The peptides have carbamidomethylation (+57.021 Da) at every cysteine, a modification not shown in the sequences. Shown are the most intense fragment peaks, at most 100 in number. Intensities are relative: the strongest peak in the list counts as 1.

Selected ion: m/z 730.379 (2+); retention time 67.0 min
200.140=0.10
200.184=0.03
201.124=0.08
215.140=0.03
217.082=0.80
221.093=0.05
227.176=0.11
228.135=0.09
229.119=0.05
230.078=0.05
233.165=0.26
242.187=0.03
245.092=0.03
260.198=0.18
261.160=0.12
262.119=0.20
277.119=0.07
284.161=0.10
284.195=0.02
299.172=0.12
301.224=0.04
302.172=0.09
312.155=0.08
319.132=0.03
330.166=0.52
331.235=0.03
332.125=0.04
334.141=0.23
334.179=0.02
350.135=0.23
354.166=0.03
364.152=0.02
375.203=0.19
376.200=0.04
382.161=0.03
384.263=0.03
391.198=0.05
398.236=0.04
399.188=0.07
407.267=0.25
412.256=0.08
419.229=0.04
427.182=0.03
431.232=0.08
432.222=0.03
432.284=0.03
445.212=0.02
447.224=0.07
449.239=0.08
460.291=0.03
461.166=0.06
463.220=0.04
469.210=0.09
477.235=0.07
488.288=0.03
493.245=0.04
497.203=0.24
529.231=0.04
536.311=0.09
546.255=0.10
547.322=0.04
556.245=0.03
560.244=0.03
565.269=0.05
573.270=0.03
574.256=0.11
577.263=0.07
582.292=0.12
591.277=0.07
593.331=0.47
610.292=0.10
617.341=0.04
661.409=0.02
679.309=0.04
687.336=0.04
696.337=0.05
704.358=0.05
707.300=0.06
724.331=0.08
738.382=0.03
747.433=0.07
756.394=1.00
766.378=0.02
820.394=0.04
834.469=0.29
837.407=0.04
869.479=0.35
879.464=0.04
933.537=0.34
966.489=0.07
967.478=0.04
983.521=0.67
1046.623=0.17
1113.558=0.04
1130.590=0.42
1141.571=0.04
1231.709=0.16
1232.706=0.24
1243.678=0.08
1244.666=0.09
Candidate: TDLFNIYGEFIK (99%)
Modifications: none
Formula: C70H102N14O20
Monoisotopic mass: 1458.7395 Da
Backbone bonds with an ion: 9 of 11
Species: Galleria mellonella
Residues the ladder does not order: T1-D2, I11-K12
Peak identities: 200.14 -> internal-NI-CO, 201.12 -> internal-DL-CO, 217.08 -> b2, 221.09 -> internal-YG, 228.14 -> internal-NI, 229.12 -> internal-DL, 233.17 -> internal-LF-CO, 242.19 -> y2-H2O, 260.20 -> y2, 261.16 -> internal-LF, 262.12 -> internal-FN, 277.12 -> internal-EF, 302.17 -> a3, 312.16 -> b3-H2O, 330.17 -> b3, 332.13 -> internal-YGE-H2O, 334.14 -> internal-GEF, 334.18 -> internal-IYG, 350.14 -> internal-YGE, 375.20 -> internal-LFN, 391.20 -> internal-NIY, 407.27 -> y3, 447.22 -> internal-GEFI, 449.24 -> a4, 463.22 -> internal-IYGE, 477.24 -> b4, 488.29 -> internal-LFNI, 497.20 -> internal-YGEF, 536.31 -> y4, 573.27 -> b5-H2O, 574.26 -> b5-NH3, 591.28 -> b5, 593.33 -> y5, 687.34 -> b6-NH3, 704.36 -> b6, 738.38 -> y6-H2O, 756.39 -> y6, 869.48 -> y7, 966.49 -> y8-NH3, 983.52 -> y8, 1113.56 -> y9-NH3, 1130.59 -> y9, 1243.68 -> y10
Probable co-eluting peptide: LIGQIVSSITASLR, charge 2, m/z 729.44; its peaks: 227.18 -> b2, 284.20 -> b3, 412.26 -> b4, 547.32 -> y5, 747.43 -> y7, 834.47 -> y8, 933.54 -> y9, 1046.62 -> y10, 1231.71 -> y12

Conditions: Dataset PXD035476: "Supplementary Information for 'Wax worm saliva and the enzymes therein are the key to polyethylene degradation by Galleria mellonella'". Organism of origin: Galleria mellonella. Sample conditions: material: saliva; time: larva; medium: beeswax. The peptides result from digestion with trypsin. Source instrument: Q Exactive HF.